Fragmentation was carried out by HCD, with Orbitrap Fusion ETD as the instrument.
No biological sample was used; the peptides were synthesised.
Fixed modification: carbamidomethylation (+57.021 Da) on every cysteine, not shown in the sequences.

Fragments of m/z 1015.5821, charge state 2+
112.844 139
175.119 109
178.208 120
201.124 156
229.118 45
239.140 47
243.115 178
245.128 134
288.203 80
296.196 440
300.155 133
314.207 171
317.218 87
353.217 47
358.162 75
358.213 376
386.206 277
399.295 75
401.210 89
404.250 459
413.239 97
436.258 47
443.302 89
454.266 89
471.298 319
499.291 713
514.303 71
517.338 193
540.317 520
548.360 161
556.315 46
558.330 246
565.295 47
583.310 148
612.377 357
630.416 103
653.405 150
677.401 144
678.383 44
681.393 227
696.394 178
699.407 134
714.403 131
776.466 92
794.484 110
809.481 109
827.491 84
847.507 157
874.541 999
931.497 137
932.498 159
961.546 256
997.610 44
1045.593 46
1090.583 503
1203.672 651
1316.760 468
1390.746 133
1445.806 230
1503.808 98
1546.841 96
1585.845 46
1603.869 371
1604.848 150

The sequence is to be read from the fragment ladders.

Taking the precursor at m/z 1015.5821 with its charge of 2+, we get a neutral mass of 2029.150 Da.

y ions: C-terminus first, starting mass water plus a proton (19.018):
y1 175.119: +156.101 = R
y2 288.203: +113.084 = L/I
y4 548.360: +260.157 = tentatively F + L/I, order unknown
y5 677.401: +129.041 = E
y6 776.466: +99.065 = V
y7 847.507: +71.041 = A
y8 961.546: +114.039 = N
y9 1090.583: +129.037 = E
y10 1203.672: +113.089 = L/I
y11 1316.760: +113.088 = L/I
y12 1445.806: +129.046 = E
y13 1546.841: +101.035 = T
y14 1603.869: +57.028 = G
From the last y ion up to MH+: 426.29 = unidentified residues

Stepping through the b ions from the N-terminus, beginning from a proton (1.007):
b2 201.124: +200.117 = tentatively L/I + S, or T + V, order unknown
b3 314.207: +113.083 = L/I
b? 714.403: +400.196 = unidentified residues
b? 827.491: +113.088 = L/I

Given the precursor mass, the b ion at 314.207 and the y ion at 1603.869 break bonds that are 113.09 apart: L/I

Reading, N- to C-terminus: {200.117}LLGTELLENAVE{260.157}LR (unresolved stretches are given as masses). L = Leu or Ile.

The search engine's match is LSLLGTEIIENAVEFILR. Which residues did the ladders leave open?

LS accounts for the 200.117 gap (calc. 200.116).
FI accounts for the 260.157 gap (calc. 260.152).
Its calculated mass is 2029.146 Da, and the precursor gives 2029.150.

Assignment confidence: confident, 99%
Fragment assignments:
- y1, 175.12
- y2, 288.20
- y4, 548.36
- y5, 677.40
- y6, 776.47
- y7, 847.51
- y8, 961.55
- y9, 1090.58
- y10, 1203.67
- y11, 1316.76
- y12, 1445.81
- y13, 1546.84
- y14, 1603.87
- b2, 201.12
- b3, 314.21
- b7, 714.40
- b8, 827.49
- y14-H2O, 1585.85
- b3-H2O, 296.20
- b7-H2O, 696.39
- b8-H2O, 809.48
- int. AVE, 300.16
- int. LGTE, 401.21
- y14 M+1, 1604.85